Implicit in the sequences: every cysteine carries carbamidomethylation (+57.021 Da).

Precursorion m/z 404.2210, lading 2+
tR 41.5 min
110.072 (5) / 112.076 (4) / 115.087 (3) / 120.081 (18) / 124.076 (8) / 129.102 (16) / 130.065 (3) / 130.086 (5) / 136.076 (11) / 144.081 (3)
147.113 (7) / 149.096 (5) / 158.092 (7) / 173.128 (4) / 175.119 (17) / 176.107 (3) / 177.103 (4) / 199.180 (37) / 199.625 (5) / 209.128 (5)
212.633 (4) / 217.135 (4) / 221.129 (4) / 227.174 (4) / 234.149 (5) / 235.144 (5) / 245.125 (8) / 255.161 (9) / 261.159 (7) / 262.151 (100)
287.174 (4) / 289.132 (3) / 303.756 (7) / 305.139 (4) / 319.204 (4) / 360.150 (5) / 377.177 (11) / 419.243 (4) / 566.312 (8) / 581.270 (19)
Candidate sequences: {"LIGFN[Deamidated]SR": "95%"}
Formula: C36H58N10O11
Theoretical neutral mass: 806.4287 Da
Explained intensity: 58%
Precursor neutral mass: 806.427 Da
Annotated peaks: 262.15 is y2, 199.18 is a2, 581.27 is y5, 120.08 is F immonium, 175.12 is y1, 377.18 is y3, 245.13 is y2-NH3, 158.09 is y1-NH3, 360.15 is y3-NH3, 227.17 is b2

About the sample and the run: Source organism: Drosophila melanogaster. Conditions of this sample: extract: affinity pull-down. Proteins were cut into peptides with trypsin. Run on Q Exactive, fragmented with HCD.